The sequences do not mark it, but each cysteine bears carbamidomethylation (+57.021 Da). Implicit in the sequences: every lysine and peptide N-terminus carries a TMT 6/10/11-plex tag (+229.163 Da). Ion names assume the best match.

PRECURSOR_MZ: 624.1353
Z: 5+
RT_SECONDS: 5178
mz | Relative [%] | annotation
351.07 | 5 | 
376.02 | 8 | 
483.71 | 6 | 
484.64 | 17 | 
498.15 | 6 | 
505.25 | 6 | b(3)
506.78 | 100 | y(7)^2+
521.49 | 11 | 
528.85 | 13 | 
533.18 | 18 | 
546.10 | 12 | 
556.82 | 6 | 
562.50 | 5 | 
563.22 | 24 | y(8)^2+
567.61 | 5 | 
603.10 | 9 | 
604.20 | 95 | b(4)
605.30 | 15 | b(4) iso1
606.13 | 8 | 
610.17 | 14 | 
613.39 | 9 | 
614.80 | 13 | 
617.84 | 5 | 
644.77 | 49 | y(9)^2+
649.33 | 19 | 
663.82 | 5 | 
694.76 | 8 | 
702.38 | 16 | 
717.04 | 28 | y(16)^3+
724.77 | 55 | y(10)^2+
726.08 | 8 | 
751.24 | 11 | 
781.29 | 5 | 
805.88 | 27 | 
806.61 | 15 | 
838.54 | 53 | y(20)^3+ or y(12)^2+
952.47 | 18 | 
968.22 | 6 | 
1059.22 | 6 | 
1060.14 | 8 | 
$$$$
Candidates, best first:
1. SSTVPPGLPVYLDLCYIPNHSNSK (confidence 90%)
Monoisotopic mass: 3115.6418 Da
Precursor error: -0.5 ppm
Intensity explained: 57%
Cleavages seen: 7 of 23
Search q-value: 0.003
Protein: Microtubule-associated protein 1B (Map1b, P14873)
Location: 2343-2366
Protein's organism: Mus musculus
Measured neutral mass: 3115.640 Da
Order not fixed by the main ion series: S1-T3, P5-L8, P9-L14, P18-K24

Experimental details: The biological material was derived from Mus musculus. The protease here was trypsin. Fragmented by CID. Fragment m/z values are accurate only to about 0.5.